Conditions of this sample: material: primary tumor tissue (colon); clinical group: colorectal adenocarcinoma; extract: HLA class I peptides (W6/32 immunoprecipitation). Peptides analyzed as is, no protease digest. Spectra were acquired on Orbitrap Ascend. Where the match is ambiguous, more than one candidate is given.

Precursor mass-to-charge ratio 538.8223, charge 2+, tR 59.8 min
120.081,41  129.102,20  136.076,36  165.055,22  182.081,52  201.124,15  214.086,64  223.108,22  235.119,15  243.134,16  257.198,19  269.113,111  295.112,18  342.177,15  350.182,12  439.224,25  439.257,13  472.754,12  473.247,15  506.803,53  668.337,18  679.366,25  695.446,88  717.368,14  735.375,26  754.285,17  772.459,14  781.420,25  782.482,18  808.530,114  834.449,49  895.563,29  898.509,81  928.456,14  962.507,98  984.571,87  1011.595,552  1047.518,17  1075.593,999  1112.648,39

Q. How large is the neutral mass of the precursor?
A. From (m/z − 1.00728) × 2 we get 1075.630 Da.

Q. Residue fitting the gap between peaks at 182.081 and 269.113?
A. For a gap of 87.032, the match is serine (S), with residue mass 87.032.

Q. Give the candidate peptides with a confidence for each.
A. KKPELVISY, probability 99%

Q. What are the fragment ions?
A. 808.53 (b7); 269.11 (y2); 695.45 (b6); 182.08 (y1); 136.08 (immonium Y); 895.56 (b8); 257.20 (b2)
Probably co-isolated: FM[Oxidation]LTQPHSV (2+, m/z 538.27): 295.11 (b2); 342.18 (y3); 668.34 (y6); 781.42 (y7); 928.46 (y8)